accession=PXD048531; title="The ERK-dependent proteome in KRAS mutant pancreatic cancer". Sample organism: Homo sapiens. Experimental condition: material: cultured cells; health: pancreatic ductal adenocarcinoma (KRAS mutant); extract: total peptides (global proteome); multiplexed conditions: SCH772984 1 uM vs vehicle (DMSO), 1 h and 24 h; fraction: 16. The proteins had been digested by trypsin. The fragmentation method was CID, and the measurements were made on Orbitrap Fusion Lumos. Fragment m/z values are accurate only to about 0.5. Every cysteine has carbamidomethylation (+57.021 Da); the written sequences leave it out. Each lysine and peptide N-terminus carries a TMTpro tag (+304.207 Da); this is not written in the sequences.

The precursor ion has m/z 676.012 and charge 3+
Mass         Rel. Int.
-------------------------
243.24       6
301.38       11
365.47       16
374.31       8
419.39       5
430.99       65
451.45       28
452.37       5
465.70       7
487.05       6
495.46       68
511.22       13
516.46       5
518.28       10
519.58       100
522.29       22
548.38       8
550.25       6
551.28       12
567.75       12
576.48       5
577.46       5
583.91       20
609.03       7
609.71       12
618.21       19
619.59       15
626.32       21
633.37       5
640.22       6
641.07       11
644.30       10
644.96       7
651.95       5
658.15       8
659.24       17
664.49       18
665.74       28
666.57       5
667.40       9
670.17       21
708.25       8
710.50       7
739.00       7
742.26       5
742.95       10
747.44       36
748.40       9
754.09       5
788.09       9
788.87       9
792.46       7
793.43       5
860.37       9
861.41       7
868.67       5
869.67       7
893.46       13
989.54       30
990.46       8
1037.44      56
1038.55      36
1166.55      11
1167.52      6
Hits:
1. NVTQIEPFCLETDR (prob. 0.99)
Modifications: only the fixed ones
Calculated mass: 2025.0162 Da
Share of listed intensity explained: 51%
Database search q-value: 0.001
Source protein: Targeting protein for Xklp2 (TPX2, Q9ULW0)
Protein positions: 586-599
Residues whose order the peaks leave open: T3-Q4, P7-C9, E11-R14
Ion assignments: {"b(1)": 419.39, "b(5)++": 430.99, "b(6)++": 495.46, "b(2)": 518.28, "y(8)++": 519.58, "y(9)++": 583.91, "y(5)": 633.37, "y(10)++": 640.22, "precursor-H2O+++": 670.17, "b(4)": 747.44, "b(4) isotope": 748.40, "b(10)++": 754.09, "b(6)": 989.54, "b(6) isotope": 990.46, "y(8)": 1037.44, "y(8) isotope": 1038.55, "y(9)": 1166.55, "y(9) isotope": 1167.52}